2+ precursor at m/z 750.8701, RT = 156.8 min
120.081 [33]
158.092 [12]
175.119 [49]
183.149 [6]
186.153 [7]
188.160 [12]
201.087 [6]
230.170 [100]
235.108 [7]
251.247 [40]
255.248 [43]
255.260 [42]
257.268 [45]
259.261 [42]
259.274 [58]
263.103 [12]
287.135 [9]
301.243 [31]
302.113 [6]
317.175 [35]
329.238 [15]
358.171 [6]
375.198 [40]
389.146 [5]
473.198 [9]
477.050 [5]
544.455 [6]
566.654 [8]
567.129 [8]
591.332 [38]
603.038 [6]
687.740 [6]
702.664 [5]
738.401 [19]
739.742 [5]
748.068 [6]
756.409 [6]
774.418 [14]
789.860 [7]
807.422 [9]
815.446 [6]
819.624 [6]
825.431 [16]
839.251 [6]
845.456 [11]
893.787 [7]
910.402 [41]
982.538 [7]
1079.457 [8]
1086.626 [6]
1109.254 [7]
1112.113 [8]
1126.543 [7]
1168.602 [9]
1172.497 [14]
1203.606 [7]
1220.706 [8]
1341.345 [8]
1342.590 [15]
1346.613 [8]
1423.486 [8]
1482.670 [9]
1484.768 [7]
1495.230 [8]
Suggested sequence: [TMT6plex]-VFDFSWDAER
Match confidence: secure, 99%
Other candidates: none close
Formula: C67[13C]4H98N15[15N]O20
Calculated mass: 1499.7248 Da
Cleavages seen: 6 of 9
Protein: VWFD domain-containing protein (MGAL_10B092382A, A0A8B6HNF8)
Organism: Mytilus galloprovincialis
Observed mass: 1499.726 Da
Peptide ends: one end was not made by the enzyme
Order not fixed by the main ion series: F2-D3, W6-D7, A8-E9
Assigned peaks:
120.081 [33] (immonium F)
158.092 [12] (y(1)-NH3)
175.119 [49] (y(1))
183.149 [6] (unknown)
186.153 [7] (unknown)
188.160 [12] (unknown)
201.087 [6] (unknown)
230.170 [100] (intact tag)
235.108 [7] (unknown)
251.247 [40] (unknown)
255.248 [43] (unknown)
255.260 [42] (unknown)
257.268 [45] (unknown)
259.261 [42] (unknown)
259.274 [58] (unknown)
263.103 [12] (unknown)
287.135 [9] (y(2)-NH3)
301.243 [31] (a(1))
302.113 [6] (unknown)
317.175 [35] (unknown)
329.238 [15] (b(1))
358.171 [6] (y(3)-NH3)
375.198 [40] (y(3))
389.146 [5] (int SWD)
473.198 [9] (y(4)-NH3)
477.050 [5] (unknown)
544.455 [6] (unknown)
566.654 [8] (unknown)
567.129 [8] (unknown)
591.332 [38] (b(3))
603.038 [6] (unknown)
687.740 [6] (unknown)
702.664 [5] (unknown)
738.401 [19] (b(4))
739.742 [5] (unknown)
748.068 [6] (unknown)
756.409 [6] (unknown)
774.418 [14] (unknown)
789.860 [7] (unknown)
807.422 [9] (b(5)-H2O)
815.446 [6] (unknown)
819.624 [6] (unknown)
825.431 [16] (b(5))
839.251 [6] (unknown)
845.456 [11] (unknown)
893.787 [7] (unknown)
910.402 [41] (y(7))
982.538 [7] (unknown)
1079.457 [8] (unknown)
1086.626 [6] (unknown)
1109.254 [7] (unknown)
1112.113 [8] (unknown)
1126.543 [7] (b(7))
1168.602 [9] (unknown)
1172.497 [14] (y(9))
1203.606 [7] (unknown)
1220.706 [8] (unknown)
1341.345 [8] (unknown)
1342.590 [15] (unknown)
1346.613 [8] (unknown)
1423.486 [8] (unknown)
1482.670 [9] (unknown)
1484.768 [7] (unknown)
1495.230 [8] (unknown)

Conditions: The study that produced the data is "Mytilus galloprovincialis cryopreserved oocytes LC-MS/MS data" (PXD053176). Sample: Mytilus galloprovincialis. The sample: material: oocytes; multiplexed conditions: seawater control, DMSO 1.5 M, ethylene glycol 1.5 M, each cryoprotectant with flash freezing or monitored slow freezing; fraction: 5. Cleavage enzyme: trypsin. These spectra were measured on LTQ Orbitrap Elite.